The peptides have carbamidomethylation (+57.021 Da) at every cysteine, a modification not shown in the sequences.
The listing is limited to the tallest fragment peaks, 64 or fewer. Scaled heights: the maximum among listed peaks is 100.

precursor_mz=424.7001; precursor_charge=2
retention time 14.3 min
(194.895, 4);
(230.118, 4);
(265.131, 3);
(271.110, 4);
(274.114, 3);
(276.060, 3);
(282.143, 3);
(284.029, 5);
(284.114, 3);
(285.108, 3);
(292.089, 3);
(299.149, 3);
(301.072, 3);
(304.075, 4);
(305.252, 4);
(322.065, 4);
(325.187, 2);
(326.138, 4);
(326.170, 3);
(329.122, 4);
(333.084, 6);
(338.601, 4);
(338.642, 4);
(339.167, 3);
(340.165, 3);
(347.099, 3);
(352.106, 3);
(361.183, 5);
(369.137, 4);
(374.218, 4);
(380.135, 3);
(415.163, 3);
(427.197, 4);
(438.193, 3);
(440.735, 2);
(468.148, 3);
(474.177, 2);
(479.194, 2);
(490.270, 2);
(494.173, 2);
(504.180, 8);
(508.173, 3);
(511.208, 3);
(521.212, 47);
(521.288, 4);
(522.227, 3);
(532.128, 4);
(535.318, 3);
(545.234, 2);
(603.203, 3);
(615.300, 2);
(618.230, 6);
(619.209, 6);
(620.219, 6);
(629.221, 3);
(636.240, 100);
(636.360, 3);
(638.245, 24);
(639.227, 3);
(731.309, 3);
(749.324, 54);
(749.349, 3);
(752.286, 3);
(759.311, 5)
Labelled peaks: y(3)+ = 361.183, y(4)+ = 521.212, y(5)+ = 636.240, y(6)+ = 749.324, b(5)+ = 545.234, y(5)-H2O+ = 618.230, y(5)-NH3+ = 619.209, y(6)-H2O+ = 731.309, int(DCG) = 333.084, int(CGE) = 347.099
Rank 1: VLDCGER (high)
Intensity explained: 53% | Bonds covered: 5 of 6 | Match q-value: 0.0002 | Measured neutral mass: 847.386 Da | Order not fixed by the main ion series: E6-R7

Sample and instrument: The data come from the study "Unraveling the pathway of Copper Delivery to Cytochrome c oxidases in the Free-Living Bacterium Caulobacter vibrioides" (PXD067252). Sample: Caulobacter vibrioides NA1000. Recorded for this sample: strain: NA1000; material: whole cells. The protein sample was treated with trypsin for digestion. Instrument used: timsTOF Pro.